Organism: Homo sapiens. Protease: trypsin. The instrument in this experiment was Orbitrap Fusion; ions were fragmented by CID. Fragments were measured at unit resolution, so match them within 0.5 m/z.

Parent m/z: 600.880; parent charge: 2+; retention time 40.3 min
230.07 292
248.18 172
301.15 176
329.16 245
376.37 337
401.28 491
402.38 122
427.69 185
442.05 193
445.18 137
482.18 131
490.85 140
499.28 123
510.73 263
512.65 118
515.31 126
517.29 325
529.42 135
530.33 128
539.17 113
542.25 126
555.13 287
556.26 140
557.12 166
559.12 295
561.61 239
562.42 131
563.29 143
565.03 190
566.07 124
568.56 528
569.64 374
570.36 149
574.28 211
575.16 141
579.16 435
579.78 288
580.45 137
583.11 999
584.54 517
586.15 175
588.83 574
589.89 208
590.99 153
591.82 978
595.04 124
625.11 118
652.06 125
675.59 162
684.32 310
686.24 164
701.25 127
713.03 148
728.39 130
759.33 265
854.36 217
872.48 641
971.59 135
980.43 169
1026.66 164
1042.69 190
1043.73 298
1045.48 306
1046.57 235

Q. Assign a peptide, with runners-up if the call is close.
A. (+229.16)-VLLEK(+42.01)ATR [98%]

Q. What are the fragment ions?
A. 301.15 [a1] | 329.16 [b1] | 442.05 [b2] | 517.29 [y4] | 555.13 [b3] | 556.26 [b3 isotope] | 591.82 [prec-H2O^2+] | 684.32 [b4] | 759.33 [y6] | 854.36 [b5] | 872.48 [y7] | 1026.66 [b7]

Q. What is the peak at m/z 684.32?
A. The peak at m/z 684.32 belongs to b4, i.e. the first 4 residues (VLLE), charge 1+.

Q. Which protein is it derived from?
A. Calcyclin-binding protein (CACYBP, Q9HB71), residues 15 to 22.